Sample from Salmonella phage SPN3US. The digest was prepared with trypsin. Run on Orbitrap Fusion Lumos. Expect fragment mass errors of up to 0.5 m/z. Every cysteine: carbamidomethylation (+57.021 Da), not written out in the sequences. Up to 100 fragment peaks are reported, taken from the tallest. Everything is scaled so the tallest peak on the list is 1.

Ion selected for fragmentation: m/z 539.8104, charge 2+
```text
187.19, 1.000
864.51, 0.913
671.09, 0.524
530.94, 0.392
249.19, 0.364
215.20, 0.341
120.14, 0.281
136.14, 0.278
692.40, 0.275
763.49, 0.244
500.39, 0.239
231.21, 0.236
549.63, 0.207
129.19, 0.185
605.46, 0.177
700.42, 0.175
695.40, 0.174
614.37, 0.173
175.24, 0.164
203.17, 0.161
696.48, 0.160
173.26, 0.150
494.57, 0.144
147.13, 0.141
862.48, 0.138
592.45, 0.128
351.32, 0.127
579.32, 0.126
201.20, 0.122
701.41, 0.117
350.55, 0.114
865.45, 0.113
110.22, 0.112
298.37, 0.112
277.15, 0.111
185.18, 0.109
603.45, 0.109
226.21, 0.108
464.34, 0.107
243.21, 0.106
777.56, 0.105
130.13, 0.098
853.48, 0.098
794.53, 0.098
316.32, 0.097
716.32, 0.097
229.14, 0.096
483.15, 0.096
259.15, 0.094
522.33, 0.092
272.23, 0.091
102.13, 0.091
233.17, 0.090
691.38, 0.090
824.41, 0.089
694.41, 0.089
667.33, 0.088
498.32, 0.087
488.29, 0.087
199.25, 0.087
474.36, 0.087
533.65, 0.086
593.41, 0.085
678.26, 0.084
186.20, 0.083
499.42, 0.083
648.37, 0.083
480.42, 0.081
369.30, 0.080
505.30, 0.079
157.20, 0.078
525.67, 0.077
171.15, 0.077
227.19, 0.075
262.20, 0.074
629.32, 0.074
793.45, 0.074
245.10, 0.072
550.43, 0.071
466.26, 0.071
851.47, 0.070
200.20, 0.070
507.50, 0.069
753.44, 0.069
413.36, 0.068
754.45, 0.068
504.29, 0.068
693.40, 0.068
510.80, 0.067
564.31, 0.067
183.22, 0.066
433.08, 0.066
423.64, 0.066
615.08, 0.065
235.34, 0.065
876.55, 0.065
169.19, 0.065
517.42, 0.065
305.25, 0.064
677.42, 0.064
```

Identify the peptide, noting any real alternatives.
TLTALDGFIK [firm, 99%]

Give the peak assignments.
120.14 → immonium F
129.19 → y1-H2O
147.13 → y1
187.19 → a2
215.20 → b2
243.21 → y2-NH3
316.32 → b3
369.30 → b4-H2O
464.34 → y4
500.39 → b5
530.94 → p-H2O²⁺
579.32 → y5
692.40 → y6
693.40 → y6 M+1
763.49 → y7
864.51 → y8
865.45 → y8 M+1

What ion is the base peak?
The identity of the m/z 187.19 peak is a2: the first 2 residues (TL), charge 1+, minus CO.

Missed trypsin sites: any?
The peptide contains none.

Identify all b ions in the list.
b2, b3 and b5.